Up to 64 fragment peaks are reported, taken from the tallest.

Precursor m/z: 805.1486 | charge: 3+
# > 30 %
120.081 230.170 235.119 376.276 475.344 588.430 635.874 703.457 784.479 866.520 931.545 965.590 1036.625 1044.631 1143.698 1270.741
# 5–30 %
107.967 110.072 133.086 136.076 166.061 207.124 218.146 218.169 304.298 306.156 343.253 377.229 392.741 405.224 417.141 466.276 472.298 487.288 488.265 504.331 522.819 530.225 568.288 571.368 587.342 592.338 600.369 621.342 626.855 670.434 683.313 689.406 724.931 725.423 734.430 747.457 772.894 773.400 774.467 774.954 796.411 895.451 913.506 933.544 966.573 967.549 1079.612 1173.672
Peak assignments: y_1 at 376.28, y_2 at 475.34, y_3 at 588.43, y_4 at 703.46, y_5 at 866.52, y_6 at 965.59, y_7 at 1036.63, y_8^2 at 587.34, y_9 at 1270.74, y_9^2 at 635.87, b_1 at 343.25, b_2 at 472.30, b_3 at 571.37, b_4 at 670.43, b_5 at 784.48, b_6 at 931.55, b_7 at 1044.63, b_8 at 1143.70, b_10^2 at 689.41, b_11^2 at 724.93, b_12^2 at 774.47, b_14^2 at 913.51, internal-PH-CO at 207.12, internal-PH at 235.12, internal-PHA at 306.16, internal-VPHA at 405.22, internal-PHAVY at 568.29, internal-PHAVYD at 683.31, immonium H at 110.07, immonium F at 120.08, immonium Y at 136.08, cleaved tag at 230.17
Possible sequences:
* (+229.16)-IEVVNFLVPHAVYDIVK(+229.16), probability 0.99
Modifications: a TMT 6/10/11-plex tag on the N-terminus and a TMT 6/10/11-plex tag on K17 | Formula: C110[13C]8H187N23[15N]2O28 | Calculated monoisotopic mass: 2412.4186 Da | Error: +2.2 ppm | Backbone bonds with an ion: 16 of 16 | Order taken from the database: none

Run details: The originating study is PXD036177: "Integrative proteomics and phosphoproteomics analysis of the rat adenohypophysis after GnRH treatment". Material from Rattus norvegicus was analysed. Conditions of this sample: material: adenohypophysis; multiplexed conditions: negative control and GnRH (gonadorelin) treated. Digestion protease: trypsin. Setup: Q Exactive HF, HCD.